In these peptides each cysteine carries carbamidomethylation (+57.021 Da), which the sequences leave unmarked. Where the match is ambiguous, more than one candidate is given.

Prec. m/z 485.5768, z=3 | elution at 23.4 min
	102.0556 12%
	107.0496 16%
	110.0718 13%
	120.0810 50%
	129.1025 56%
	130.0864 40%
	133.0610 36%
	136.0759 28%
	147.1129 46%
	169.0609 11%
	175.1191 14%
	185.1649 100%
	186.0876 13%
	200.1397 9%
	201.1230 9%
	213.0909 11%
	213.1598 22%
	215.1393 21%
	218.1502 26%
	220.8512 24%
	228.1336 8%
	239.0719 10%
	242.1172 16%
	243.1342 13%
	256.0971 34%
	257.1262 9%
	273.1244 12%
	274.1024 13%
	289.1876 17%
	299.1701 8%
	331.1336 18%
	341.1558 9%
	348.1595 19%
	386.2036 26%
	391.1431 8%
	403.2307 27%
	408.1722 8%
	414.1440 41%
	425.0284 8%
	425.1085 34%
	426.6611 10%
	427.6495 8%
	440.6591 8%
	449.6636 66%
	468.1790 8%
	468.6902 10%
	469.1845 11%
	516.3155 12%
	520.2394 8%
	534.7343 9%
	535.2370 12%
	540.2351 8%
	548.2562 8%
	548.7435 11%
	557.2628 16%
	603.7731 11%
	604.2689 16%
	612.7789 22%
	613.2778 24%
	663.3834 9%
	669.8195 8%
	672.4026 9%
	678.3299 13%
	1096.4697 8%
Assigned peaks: 147.1129 -> y(1) +K, 218.1502 -> y(2) +A, 289.1876 -> y(3) +A, 403.2307 -> y(4) +N, 516.3155 -> y(5) +I, 663.3834 -> y(6) +F, 678.3299 -> y(12)²⁺, 213.1598 -> b(2) +VL, 129.1025 -> y(1)-H2O, 130.0864 -> y(1)-NH3, 200.1397 -> y(2)-H2O, 201.1230 -> y(2)-NH3, 386.2036 -> y(4)-NH3, 613.2778 -> y(11)-NH3²⁺, 669.8195 -> y(12)-NH3²⁺, 185.1649 -> a(2), 257.1262 -> internal NAA, 299.1701 -> internal INA, 102.0556 -> imm E, 120.0810 -> imm F
Top candidate: VLEGNEQFINAAK and a sodium ion in place of a proton (+21.982 Da), position not fixed by the fragments (90%)
Organism: Sus scrofa

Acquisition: Digested with trypsin. Instrument used: Q Exactive HF. Fragmentation used: HCD.